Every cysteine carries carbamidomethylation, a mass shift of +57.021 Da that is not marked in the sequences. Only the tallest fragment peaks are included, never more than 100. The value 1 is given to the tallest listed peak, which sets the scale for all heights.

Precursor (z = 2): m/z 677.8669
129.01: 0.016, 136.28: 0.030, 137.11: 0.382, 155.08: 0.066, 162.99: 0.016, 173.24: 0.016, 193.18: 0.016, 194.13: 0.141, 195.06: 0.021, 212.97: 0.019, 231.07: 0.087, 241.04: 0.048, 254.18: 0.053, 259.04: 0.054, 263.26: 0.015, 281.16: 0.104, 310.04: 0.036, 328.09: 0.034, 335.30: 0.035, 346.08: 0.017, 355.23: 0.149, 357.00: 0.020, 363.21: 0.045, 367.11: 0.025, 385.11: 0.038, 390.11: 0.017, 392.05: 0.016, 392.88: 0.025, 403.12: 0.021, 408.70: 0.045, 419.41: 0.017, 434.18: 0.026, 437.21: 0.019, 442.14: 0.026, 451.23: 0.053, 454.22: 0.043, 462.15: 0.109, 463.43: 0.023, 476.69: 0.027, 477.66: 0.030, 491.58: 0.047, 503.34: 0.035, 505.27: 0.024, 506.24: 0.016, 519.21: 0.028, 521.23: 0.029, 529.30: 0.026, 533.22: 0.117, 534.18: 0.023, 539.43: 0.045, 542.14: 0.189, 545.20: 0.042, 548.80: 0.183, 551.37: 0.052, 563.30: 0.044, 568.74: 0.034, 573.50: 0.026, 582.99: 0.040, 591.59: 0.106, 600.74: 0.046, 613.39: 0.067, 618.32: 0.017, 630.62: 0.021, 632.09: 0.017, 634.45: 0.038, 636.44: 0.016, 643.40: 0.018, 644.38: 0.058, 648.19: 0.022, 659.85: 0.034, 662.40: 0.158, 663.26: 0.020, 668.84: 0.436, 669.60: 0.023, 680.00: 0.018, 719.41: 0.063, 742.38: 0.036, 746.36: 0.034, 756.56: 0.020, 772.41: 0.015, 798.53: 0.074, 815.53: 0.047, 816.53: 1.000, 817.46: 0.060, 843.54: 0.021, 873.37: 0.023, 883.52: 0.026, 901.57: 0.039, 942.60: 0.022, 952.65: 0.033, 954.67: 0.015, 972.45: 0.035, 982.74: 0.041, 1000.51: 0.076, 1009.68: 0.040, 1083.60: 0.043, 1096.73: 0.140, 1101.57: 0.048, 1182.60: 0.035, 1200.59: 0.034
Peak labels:
137.11  y1-H2O
155.08  y1
231.07  a2
241.04  b2-H2O
254.18  y2
259.04  b2
328.09  b3-H2O
346.08  b3
355.23  y3
385.11  b4-H2O
403.12  b4
408.70  y8 2+
454.22  y4
505.27  y10 2+
521.23  b5-H2O
548.80  y11 2+
618.32  b6-H2O
644.38  y6-H2O
662.40  y6
663.26  y6 M+1
668.84  p-H2O 2+
719.41  y7
746.36  b8-H2O
798.53  y8-H2O
816.53  y8
817.46  y8 M+1
873.37  a9
952.65  y9
972.45  a10
1000.51  b10
1009.68  y10
1083.60  b11-H2O
1096.73  y11
1101.57  b11
1182.60  b12-H2O
1200.59  b12
Shortlist: {"EESGK(+8.01)PGAHVTVK(+8.01)": 0.99}
Calculated mass: 1353.7223 Da
Error: -2.3 ppm
Share of listed intensity explained: 60%
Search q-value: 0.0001
Organism: Homo sapiens
Order not shown by the fragments: A8-H9

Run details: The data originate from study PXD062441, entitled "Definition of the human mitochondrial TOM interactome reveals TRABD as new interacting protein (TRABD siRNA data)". Derived from Homo sapiens. Experimental condition: strain: HEK293 Flp-In T-REx; material: whole cell lysate; medium: SILAC DMEM high glucose with 10% dialyzed FBS; time: 72 h after siRNA transfection; silac mix: TRABD siRNA versus non-targeting siRNA. Enzyme: trypsin. Instrument: Orbitrap Ascend; fragmentation: HCD. Fragment tolerance: 0.5 m/z.